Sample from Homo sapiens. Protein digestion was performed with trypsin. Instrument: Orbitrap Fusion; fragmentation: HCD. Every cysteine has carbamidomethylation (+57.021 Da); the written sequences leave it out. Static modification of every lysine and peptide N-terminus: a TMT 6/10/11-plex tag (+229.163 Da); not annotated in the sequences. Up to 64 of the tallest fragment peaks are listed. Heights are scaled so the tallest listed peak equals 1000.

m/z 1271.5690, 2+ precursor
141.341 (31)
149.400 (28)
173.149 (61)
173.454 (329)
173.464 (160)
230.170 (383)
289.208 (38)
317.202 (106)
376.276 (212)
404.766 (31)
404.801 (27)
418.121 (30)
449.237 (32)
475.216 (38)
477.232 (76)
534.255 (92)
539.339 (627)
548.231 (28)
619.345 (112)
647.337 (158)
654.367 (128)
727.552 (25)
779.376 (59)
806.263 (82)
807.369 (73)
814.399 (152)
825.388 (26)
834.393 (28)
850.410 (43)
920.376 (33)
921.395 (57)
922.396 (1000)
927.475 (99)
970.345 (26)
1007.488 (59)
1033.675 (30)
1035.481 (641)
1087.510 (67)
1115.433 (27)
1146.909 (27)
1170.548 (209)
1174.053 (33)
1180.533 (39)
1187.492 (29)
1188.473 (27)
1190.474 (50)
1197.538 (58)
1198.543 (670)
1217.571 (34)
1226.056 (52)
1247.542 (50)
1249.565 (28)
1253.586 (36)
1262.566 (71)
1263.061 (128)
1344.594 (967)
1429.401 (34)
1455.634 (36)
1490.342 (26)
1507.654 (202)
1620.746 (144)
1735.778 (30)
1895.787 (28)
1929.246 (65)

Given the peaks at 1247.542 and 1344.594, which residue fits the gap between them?
A residue mass of 97.053, that of proline (P), matches the observed gap of 97.052.

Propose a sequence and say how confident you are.
SCGLCDLYPCCLCDYK (near certain, 99%)

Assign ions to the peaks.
{"cleaved tag": 230.170, "a1": 289.208, "b1": 317.202, "y1": 376.276, "internal PCC": 418.121, "a2": 449.237, "b2": 477.232, "b3": 534.255, "y2": 539.339, "a4": 619.345, "b4": 647.337, "y3": 654.367, "a5": 779.376, "internal PCCLCD": 806.263, "b5": 807.369, "y4": 814.399, "b6": 922.396, "y5": 927.475, "a7": 1007.488, "b7": 1035.481, "y6": 1087.510, "a8": 1170.548, "b8-H2O": 1180.533, "b8": 1198.543, "y7": 1247.542, "prec-H2O++": 1262.566, "prec-NH3++": 1263.061, "y8": 1344.594, "b10": 1455.634, "y9": 1507.654, "y10": 1620.746, "y11": 1735.778, "y12": 1895.787}

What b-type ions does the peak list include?
b1, b2, b3, b4, b5, b6, b7, b8 and b10.